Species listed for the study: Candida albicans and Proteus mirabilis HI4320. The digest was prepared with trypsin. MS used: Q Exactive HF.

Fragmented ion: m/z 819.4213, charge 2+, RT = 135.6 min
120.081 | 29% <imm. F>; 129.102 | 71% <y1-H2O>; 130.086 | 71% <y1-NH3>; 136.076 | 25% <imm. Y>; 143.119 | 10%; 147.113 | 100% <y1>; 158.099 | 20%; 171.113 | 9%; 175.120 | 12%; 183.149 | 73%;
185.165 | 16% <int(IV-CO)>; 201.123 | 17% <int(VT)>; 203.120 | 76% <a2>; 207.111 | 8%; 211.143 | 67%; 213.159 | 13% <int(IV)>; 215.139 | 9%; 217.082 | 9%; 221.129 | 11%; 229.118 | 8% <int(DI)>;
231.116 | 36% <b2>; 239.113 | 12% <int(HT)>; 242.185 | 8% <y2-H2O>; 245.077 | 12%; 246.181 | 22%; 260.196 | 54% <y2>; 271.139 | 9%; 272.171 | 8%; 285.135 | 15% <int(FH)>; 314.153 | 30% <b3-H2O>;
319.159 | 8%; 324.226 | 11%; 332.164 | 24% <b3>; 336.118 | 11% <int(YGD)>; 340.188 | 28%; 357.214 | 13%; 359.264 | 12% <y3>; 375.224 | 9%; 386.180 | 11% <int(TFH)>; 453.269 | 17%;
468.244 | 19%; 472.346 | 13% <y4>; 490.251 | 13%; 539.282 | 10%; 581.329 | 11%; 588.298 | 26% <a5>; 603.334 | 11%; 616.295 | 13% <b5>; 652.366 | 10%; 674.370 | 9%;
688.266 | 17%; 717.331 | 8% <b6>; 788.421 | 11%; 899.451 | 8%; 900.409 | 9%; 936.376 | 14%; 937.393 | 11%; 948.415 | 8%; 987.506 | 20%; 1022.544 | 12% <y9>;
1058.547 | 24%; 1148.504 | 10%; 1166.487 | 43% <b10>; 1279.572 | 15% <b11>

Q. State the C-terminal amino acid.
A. Residue: lysine (K).

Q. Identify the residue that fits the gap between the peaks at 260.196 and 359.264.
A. Peak-to-peak difference 99.068; matches valine (V), residue mass 99.068.

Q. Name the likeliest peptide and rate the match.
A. MVTFHTNYGDIVIK
Match probability: 99%
Also possible: none
Apparently also in the isolation window: LPLEQAAQNALDEVK (2+), giving b2 211.143, y2 246.181, b3 324.226, y3 375.224, b4 453.269, y4 490.251, b5 581.329, y5 603.334, b6 652.366, y6 674.370, y9 987.506, y10 1058.547